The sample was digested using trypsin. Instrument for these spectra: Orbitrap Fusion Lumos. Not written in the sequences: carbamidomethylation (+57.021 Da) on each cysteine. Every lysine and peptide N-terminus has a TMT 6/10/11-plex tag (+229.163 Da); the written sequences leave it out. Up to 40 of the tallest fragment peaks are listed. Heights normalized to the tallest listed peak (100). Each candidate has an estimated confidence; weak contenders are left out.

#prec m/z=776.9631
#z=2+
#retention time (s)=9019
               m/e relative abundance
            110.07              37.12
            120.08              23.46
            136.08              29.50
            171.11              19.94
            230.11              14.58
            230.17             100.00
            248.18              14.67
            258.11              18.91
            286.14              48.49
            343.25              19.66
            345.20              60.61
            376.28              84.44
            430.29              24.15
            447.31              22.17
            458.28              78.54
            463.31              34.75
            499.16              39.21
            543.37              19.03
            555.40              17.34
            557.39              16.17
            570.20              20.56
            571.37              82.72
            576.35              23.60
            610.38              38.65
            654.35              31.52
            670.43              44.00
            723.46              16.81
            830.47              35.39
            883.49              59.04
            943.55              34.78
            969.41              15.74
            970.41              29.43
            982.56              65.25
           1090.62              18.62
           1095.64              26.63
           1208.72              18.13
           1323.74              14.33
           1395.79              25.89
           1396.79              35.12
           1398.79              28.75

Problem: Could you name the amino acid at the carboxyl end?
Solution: It is lysine (K).

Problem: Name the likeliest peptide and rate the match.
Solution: DLIVCLFSK (99%)

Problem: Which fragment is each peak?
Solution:
- 230.17: intact tag
- 376.28: y1
- 571.37: b3
- 458.28: b2
- 982.56: y6
- 345.20: b1
- 883.49: y5
- 670.43: b4
- 610.38: y3
- 830.47: b5
- 943.55: b6
- 463.31: y2
- 1095.64: y7
- 430.29: a2
- 120.08: imm F
- 543.37: a3
- 1090.62: b7
- 1208.72: y8
- 723.46: y4

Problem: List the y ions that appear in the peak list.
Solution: y1, y2, y3, y4, y5, y6, y7 and y8.

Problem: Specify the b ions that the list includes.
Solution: b1, b2, b3, b4, b5, b6 and b7.